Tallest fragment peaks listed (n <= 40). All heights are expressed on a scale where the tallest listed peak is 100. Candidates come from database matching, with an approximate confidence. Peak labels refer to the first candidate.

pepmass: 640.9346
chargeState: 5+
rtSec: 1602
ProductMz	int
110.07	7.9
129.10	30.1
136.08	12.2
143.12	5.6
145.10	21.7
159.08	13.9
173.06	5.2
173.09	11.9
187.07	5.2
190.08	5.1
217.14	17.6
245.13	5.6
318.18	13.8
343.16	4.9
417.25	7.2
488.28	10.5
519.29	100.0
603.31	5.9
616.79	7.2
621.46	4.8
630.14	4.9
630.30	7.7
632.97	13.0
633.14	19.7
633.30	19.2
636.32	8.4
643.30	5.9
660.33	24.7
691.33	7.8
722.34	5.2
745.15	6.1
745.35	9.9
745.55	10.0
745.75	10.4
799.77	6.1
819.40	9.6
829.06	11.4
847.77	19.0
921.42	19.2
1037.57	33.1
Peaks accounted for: 819.40 y8; 847.77 y24^3; 173.09 b2; 129.10 y1-H2O; 643.30 y6-H2O; 745.35 y7-NH3; 145.10 a2
Suggested sequence: TAGGLFLPDTAKEKPQEAEVISVGTGGRDEK - tentative, 60% / none of these - tentative, 40%
Observed mass: 3199.637 Da

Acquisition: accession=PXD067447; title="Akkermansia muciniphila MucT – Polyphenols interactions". Biological source: Akkermansia muciniphila ATCC BAA-835. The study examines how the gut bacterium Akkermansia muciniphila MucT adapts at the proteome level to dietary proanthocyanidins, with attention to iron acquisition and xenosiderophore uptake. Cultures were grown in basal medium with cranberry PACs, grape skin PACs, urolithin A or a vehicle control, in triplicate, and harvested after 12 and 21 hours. Sample conditions: strain: MucT (ATCC BAA-835); material: cells; medium: basal medium; treatment: vehicle control; time: 21 h. Enzymatic digestion was performed using trypsin. Acquisition details: instrument Orbitrap Exploris 480, fragmentation HCD.